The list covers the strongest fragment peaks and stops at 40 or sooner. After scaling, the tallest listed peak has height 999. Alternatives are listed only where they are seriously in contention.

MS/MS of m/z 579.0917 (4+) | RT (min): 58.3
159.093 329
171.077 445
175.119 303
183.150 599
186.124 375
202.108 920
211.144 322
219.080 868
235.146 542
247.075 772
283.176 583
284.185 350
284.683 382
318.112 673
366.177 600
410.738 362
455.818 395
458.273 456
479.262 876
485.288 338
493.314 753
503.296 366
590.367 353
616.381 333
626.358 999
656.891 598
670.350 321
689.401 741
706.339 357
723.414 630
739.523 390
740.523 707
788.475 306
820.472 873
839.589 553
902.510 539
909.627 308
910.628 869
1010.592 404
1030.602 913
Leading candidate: VHEIPIVNVPGKPLPPPAPVSR
How sure: firm, 99%
Close rivals: none
Molecular formula: C108H177N29O27 | Theoretical neutral mass: 2312.3369 Da | Bond coverage: 11 of 21 | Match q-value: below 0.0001 | Source protein: Argonaute 1 (AGO1, D7FQK3) | Residues: 80-101 | Neutral mass: 2312.338 Da
Identified fragments: 175.119 y1, 283.176 PGK internal, 366.177 b3, 410.738 y8++, 458.273 y4, 479.262 b4, 493.314 PGKPL internal, 590.367 PGKPLP internal, 626.358 y6, 656.891 y13++, 689.401 b6, 723.414 y7, 820.472 y8, 902.510 b8, 1030.602 y10

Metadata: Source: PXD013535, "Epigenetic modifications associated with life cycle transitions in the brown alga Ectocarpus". The sample comes from Ectocarpus siliculosus. Conditions of this sample: strain: Ec32; material: histones from isolated nuclei; extract: acid-extracted histones, SDS-PAGE gel band, protease digest. Digest: trypsin. Which instrument and fragmentation? Q Exactive HF-X and HCD.